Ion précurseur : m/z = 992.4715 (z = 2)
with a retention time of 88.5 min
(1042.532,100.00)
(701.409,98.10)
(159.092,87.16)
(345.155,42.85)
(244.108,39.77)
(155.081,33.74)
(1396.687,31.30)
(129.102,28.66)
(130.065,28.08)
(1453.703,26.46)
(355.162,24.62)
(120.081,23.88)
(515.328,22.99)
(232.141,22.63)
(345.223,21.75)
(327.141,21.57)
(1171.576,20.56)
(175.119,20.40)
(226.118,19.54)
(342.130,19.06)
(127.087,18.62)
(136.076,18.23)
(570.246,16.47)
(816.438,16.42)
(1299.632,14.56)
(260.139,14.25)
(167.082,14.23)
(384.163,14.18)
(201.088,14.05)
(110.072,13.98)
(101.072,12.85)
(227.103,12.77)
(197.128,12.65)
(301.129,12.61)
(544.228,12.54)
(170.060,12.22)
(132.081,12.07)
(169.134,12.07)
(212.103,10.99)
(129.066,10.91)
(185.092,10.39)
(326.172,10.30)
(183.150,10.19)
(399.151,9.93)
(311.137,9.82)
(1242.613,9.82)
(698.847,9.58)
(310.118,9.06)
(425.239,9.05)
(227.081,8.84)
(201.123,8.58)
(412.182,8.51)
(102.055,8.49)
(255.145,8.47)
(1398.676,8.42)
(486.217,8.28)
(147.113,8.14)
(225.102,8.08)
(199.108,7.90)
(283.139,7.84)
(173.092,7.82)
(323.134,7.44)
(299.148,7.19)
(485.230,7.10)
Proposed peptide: WGTWGPGAEPEDWGILGR
Confidence: very high, 99%
PTMs: none
Chemical formula: C92H126N24O26
Theoretical neutral mass: 1982.9275 Da
Mass error: +0.5 ppm
Explained intensity: 66%
Bonds covered: 14 of 17
Protein: Apolipoprotein B receptor (APOBR, Q0VD83)
Order not shown by the fragments: W1-G2, P10-E11, G14-I15
Matched peaks: internal GA-CO = 101.07, Imm-E = 102.06, internal GP-CO = 127.09, internal GA = 129.07, internal GP = 155.08, Imm-W = 159.09, internal AE-CO = 173.09, y1 = 175.12, internal EP-CO = 199.11, internal AE = 201.09, internal GPG = 212.10, internal PGA = 226.12, internal EP = 227.10, y2 = 232.14, b2 = 244.11, internal GPGA = 283.14, internal PED = 342.13, b3 = 345.16, y3 = 345.22, internal PGAE = 355.16, y5 = 515.33, b5-H2O = 570.25, y13^2 = 698.85, y6 = 701.41, y7 = 816.44, y9 = 1042.53, y10 = 1171.58, y11 = 1242.61, y12 = 1299.63, y13 = 1396.69, y14 = 1453.70

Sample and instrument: The sample was obtained from Homo sapiens. The study characterises protein phosphorylation changes in human primary macrophages infected with influenza A virus (H3N2 Udorn) for 6 hours, compared with uninfected cells. Digested lysates were fractionated by strong cation exchange, and the fractions were phosphopeptide-enriched and analysed by LC-MS/MS. Dissociation method: HCD.